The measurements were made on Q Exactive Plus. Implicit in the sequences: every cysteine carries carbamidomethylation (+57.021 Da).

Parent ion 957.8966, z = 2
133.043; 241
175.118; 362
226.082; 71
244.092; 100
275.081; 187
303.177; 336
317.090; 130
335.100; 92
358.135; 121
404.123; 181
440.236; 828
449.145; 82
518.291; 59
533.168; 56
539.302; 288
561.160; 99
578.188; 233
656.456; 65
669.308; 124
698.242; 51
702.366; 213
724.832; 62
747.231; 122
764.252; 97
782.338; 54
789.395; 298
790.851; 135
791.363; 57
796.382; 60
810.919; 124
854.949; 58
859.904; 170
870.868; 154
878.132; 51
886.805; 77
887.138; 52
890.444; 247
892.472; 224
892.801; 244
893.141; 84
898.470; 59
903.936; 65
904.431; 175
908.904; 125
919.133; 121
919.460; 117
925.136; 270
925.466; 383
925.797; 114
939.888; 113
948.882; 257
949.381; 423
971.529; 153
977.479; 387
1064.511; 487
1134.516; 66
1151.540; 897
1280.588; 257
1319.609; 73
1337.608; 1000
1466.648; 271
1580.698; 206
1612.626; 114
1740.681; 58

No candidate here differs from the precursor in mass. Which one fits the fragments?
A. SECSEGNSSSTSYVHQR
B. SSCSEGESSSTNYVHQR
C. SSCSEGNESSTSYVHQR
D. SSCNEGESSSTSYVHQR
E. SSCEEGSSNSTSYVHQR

Answer: D
How many b and y ions match? 14 for A, 11 for B, 15 for C, 22 for D and 14 for E.

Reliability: high, 99%
Peak annotations:
  1337.608 y12
  1151.540 y10
  440.236 y3
  1064.511 y9
  949.381 precursor-NH3²⁺
  977.479 y8
  175.118 y1
  303.177 y2
  789.395 y6
  539.302 y4
  1466.648 y13
  1280.588 y11
  948.882 precursor-H2O²⁺
  890.444 y7
  133.043 immonium C(cam)
  578.188 b5
  702.366 y5
  1580.698 y14
  275.081 CN internal
  404.123 CNE internal
  790.851 y14²⁺
  317.090 b3-H2O
  669.308 y12²⁺
  747.231 b7-NH3
  1612.626 b15
  244.092 NE internal
  561.160 b5-NH3
  764.252 b7
  335.100 b3
  449.145 b4
  1319.609 y12-H2O
  226.082 NE-H2O internal
  1134.516 y10-NH3
  724.832 y13-H2O²⁺
  1740.681 b16
  791.363 y14²⁺ 13C
  782.338 y14-NH3²⁺